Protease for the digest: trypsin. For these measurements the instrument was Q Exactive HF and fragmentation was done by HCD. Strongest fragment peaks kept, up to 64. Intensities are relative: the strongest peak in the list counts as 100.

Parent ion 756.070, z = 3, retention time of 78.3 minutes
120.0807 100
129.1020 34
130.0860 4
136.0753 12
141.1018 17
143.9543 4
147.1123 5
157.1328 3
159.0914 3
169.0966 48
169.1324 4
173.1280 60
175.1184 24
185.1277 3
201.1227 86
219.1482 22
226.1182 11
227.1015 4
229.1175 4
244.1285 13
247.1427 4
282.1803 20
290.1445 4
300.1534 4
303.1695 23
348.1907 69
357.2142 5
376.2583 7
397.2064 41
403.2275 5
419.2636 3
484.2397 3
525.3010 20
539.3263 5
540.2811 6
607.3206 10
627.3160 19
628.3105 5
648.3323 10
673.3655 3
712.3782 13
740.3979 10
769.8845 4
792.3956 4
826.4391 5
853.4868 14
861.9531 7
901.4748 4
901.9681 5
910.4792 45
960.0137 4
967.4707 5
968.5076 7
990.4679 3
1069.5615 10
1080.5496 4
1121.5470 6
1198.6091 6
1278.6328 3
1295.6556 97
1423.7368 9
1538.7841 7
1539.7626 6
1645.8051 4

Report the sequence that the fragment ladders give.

For the precursor at m/z 756.070 in charge state 3+, the neutral mass is 2265.188 Da.

With water plus a proton (19.018) as the starting point, the y ladder from the C-terminus reads:
y1 175.1184: +156.1006 = R
y2 290.1445: +115.0261 = D
y3 403.2275: +113.0830 = L/I
y4 540.2811: +137.0536 = H
y5 627.3160: +87.0349 = S
y6 740.3979: +113.0819 = L/I
y7 853.4868: +113.0889 = L/I
y8 968.5076: +115.0208 = D
y9 1069.5615: +101.0539 = T
y10 1198.6091: +129.0476 = E
y11 1295.6556: +97.0465 = P
y12 1423.7368: +128.0812 = K
The gap from the last y ion to the whole peptide (MH+) is 842.46, which corresponds to residues not identified by this step

b series, read from the N-terminus, beginning at a proton (1.007):
b2 201.1227: +200.1154 = a gap consistent with L/I + S, or T + V
b3 348.1907: +147.0680 = F

Across the two ladders, b 348.1907 to the complement of y 1423.7368: 495.28 = residues not identified by this step

The steps fix [gap 200.1154]F[gap 495.28]KPETDLLSHLDR, where a mass stands for residues that they leave open. Read L as L or I.

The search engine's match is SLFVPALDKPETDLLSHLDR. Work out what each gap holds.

200.1154: SL, 200.116 by calculation
495.28: VPALD, 495.269 by calculation
Its calculated mass is 2265.200 Da, and the precursor gives 2265.188.

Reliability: confident, 99%
Fragment matches: immonium F (120.0807) | y11 (1295.6556) | b2 (201.1227) | b3 (348.1907) | a2 (173.1280) | internal-PA (169.0966) | y16^2+ (910.4792) | internal-PALD (397.2064) | y1 (175.1184) | internal-FV-CO (219.1482) | internal-PALDK (525.3010) | internal-PAL (282.1803) | y5 (627.3160) | internal-PA-CO (141.1018) | y7 (853.4868) | y12^2+ (712.3782) | internal-DK (244.1285) | y11^2+ (648.3323) | y6 (740.3979) | y9 (1069.5615) | y12 (1423.7368) | y8 (968.5076) | y13 (1538.7841) | y15^2+ (861.9531) | y10 (1198.6091) | y4 (540.2811) | y16-NH3^2+ (901.9681) | internal-LDK (357.2142) | y14^2+ (826.4391) | y3 (403.2275) | y16-H2O^2+ (901.4748) | internal-PE (227.1015) | internal-FV (247.1427) | y13^2+ (769.8845) | y17^2+ (960.0137) | internal-ALD (300.1534) | internal-LD (229.1175) | y2 (290.1445) | internal-AL (185.1277) | internal-AL-CO (157.1328) | y11-NH3 (1278.6328)